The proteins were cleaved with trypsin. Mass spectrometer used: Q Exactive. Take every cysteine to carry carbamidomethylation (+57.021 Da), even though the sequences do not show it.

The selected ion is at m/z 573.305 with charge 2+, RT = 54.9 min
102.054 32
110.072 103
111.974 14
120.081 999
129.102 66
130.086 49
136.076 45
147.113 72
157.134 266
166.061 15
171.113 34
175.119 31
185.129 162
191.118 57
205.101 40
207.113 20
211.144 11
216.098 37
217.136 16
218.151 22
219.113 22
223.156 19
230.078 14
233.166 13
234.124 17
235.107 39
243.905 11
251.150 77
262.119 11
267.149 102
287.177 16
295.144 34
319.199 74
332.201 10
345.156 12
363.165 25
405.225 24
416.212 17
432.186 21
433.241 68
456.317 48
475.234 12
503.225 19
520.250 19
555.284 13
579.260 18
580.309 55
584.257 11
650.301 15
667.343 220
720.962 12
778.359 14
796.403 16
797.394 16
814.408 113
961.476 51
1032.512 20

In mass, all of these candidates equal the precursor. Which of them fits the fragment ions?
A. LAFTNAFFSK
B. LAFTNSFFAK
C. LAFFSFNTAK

C, namely LAFFSFNTAK. b and y ion matches: 7 for A, 8 for B and 11 for C.

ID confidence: 99%
Peak assignments: imm. F 120.08; y1-H2O 129.10; y1-NH3 130.09; y1 147.11; a2 157.13; b2 185.13; internal-AF-CO 191.12; internal-FS-CO 207.11; internal-NT 216.10; y2 218.15; internal-AF 219.11; internal-FN-CO 234.12; internal-FS 235.11; internal-FN 262.12; internal-FF-CO 267.15; internal-FF 295.14; y3 319.20; b3 332.20; internal-FNT-H2O 345.16; internal-FNT 363.17; y4-NH3 416.21; y4 433.24; y5 580.31; y6 667.34; y7-H2O 796.40; y7-NH3 797.39; y7 814.41; y8 961.48; y9 1032.51